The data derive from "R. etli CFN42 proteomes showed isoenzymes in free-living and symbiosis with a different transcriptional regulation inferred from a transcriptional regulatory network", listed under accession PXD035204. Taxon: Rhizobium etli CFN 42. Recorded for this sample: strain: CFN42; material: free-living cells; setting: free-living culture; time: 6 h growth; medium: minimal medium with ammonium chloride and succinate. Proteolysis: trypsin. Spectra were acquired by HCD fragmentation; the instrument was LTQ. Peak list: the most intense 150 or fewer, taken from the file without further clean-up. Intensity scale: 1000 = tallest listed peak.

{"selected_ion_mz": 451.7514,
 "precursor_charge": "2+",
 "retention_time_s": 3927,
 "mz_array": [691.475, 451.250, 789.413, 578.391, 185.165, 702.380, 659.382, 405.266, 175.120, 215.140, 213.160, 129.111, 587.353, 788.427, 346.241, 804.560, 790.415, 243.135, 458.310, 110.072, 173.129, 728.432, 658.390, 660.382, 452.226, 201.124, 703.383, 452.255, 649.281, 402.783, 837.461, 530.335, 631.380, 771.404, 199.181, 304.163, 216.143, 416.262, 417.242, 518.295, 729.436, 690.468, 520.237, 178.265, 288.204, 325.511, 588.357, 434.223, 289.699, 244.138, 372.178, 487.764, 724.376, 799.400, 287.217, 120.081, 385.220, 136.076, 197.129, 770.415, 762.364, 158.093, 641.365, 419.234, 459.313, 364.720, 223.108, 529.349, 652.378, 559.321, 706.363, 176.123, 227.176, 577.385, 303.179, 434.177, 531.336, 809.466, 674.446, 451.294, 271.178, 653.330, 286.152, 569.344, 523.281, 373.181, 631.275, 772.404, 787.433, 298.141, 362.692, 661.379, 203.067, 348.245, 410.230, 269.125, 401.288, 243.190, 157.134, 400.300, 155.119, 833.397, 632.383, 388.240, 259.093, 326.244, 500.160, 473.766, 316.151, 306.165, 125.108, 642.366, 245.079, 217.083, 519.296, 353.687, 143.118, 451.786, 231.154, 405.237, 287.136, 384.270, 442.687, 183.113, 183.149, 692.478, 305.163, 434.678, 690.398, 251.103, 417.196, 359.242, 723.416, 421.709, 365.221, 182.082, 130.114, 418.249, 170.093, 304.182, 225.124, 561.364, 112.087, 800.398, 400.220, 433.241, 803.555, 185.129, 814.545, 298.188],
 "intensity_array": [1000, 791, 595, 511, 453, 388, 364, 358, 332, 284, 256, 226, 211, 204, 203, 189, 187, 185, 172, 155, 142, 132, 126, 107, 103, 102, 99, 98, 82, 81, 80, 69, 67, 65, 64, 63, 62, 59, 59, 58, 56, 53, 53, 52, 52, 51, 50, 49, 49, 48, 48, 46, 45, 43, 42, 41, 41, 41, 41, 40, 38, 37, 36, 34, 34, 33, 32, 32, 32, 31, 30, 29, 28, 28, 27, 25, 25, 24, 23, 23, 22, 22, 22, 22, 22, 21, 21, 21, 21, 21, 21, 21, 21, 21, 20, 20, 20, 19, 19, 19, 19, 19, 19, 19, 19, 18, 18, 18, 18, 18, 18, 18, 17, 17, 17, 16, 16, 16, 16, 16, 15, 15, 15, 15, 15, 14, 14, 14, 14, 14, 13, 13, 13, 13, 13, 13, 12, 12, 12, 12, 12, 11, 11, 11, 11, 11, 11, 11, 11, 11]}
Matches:
* LSDEGIIR - 0.99
Elemental formula: C38H67N11O14
Error: +1.5 ppm
Matched intensity: 23%
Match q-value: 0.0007
Taxon: Rhizobium etli
Observed mass: 901.488 Da
Annotated peaks: 112.087 immonium R-NH3, 158.093 y1-NH3, 173.129 a2, 175.120 y1, 176.123 y1 isotope, 183.113 b2-H2O, 201.124 b2, 271.178 y2-NH3, 288.204 y2, 298.141 b3-H2O, 316.151 b3, 401.288 y3, 458.310 y4, 459.313 y4 isotope, 569.344 y5-H2O, 587.353 y5, 588.357 y5 isotope, 702.380 y6, 703.383 y6 isotope, 771.404 y7-H2O, 772.404 y7-H2O isotope, 789.413 y7, 790.415 y7 isotope
Probable second peptide in the scan: LEEIIQR [z=2] - 243.135 b2, 303.179 y2, 372.178 b3, 416.262 y3, 529.349 y4, 658.390 y5, 787.433 y6